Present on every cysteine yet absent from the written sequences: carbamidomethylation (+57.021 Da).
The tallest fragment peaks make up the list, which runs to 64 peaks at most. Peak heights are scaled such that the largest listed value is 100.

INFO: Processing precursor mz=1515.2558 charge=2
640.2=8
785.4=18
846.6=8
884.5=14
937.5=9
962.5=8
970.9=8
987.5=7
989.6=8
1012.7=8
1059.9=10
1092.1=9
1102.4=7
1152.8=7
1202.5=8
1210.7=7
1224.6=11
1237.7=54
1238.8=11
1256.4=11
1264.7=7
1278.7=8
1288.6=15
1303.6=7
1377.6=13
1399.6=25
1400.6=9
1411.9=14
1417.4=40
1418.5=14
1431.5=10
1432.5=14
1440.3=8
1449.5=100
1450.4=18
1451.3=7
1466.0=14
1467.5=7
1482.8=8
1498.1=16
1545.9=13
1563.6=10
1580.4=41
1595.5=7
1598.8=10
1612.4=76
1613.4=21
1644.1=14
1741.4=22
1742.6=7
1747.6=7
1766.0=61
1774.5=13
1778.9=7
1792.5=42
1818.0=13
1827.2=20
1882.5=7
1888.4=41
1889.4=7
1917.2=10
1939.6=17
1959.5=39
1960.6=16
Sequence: SVKVENGAWVAFEYPDFQGQQFILEK (confidence 0.90)
Formula: C142H205N33O41 | Calculated mass: 3028.4971 Da | Precursor mass error: -0.0 ppm | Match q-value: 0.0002 | Protein: Beta-crystallin A2 (Cryba2, F7ET28) | Protein positions: 47-72 | Protein's organism: Rattus norvegicus | Order not shown by the fragments: S1-V10, P15-D16, Q18-L24, E25-K26
Fragment matches: 640.2 (b6-NH3) | 1237.7 (y10) | 1238.8 (y10 M+1) | 1377.6 (b24^2) | 1417.4 (b13) | 1418.5 (b13 M+1) | 1431.5 (y12-H2O) | 1432.5 (y12-NH3) | 1449.5 (y12) | 1450.4 (y12 M+1) | 1563.6 (b14-NH3) | 1580.4 (b14) | 1595.5 (y13-NH3) | 1612.4 (y13) | 1613.4 (y13 M+1) | 1741.4 (y14) | 1742.6 (y14 M+1) | 1774.5 (b16-H2O) | 1792.5 (b16) | 1888.4 (y15) | 1889.4 (y15 M+1) | 1939.6 (b17) | 1959.5 (y16) | 1960.6 (y16 M+1)

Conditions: Taxonomy: Rattus norvegicus. Enzyme used for proteolysis: trypsin. Tandem mass spectra were obtained on LTQ Orbitrap Velos. Low-resolution MS/MS; allow 0.5 m/z on fragment masses.